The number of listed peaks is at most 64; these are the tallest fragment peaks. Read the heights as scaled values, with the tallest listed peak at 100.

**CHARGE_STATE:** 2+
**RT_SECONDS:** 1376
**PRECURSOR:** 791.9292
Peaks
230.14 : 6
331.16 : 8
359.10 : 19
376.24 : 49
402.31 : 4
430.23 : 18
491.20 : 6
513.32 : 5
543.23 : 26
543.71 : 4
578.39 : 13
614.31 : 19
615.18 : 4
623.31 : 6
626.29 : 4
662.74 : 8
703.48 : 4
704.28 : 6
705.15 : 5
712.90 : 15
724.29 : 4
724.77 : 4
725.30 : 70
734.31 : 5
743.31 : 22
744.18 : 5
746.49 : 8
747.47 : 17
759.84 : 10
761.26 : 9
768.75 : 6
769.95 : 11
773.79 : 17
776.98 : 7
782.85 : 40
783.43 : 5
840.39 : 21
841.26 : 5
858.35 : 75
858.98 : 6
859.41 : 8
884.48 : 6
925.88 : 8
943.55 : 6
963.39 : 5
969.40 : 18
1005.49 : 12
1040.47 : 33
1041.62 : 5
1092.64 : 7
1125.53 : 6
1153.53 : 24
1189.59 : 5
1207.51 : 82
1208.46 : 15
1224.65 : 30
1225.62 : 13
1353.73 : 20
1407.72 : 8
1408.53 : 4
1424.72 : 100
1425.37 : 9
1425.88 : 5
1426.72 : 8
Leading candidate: [TMT6plex]-EALAEDFSDK[TMT6plex] (0.99)
Elemental formula: C64[13C]8H113N13[15N]2O24 | Precursor error: +9.2 ppm | Share of listed intensity explained: 63% | Bonds covered: 9 of 9 | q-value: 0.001 | Organism: Escherichia coli | Precursor neutral mass: 1581.844 Da | Order not shown by the fragments: none
Assigned peaks:
* 1207.51 = b_9
* 858.35 = b_6
* 725.30 = y_4
* 376.24 = y_1
* 782.85 = parent-H2O^2
* 1040.47 = y_7
* 1224.65 = y_9
* 543.23 = b_3
* 1153.53 = y_8
* 743.31 = b_5
* 840.39 = y_5
* 614.31 = b_4
* 359.10 = b_1
* 430.23 = b_2
* 969.40 = y_6
* 1208.46 = b_9+i
* 1225.62 = y_9+i
* 578.39 = y_3
* 1005.49 = b_7
* 331.16 = a_1
* 491.20 = y_2
* 841.26 = y_5+i
* 1189.59 = b_9-H2O
* 744.18 = b_5+i
* 1041.62 = y_7+i
* 402.31 = a_2
* 615.18 = b_4+i

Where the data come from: The analysed material came from Escherichia coli. Conditions of this sample: strain: DH5-alpha; material: cell lysate digest; medium: LB broth. For digestion, trypsin was used. Fragmentation: CID; instrument: Orbitrap Fusion. MS2 resolution: low (0.5 m/z tolerance).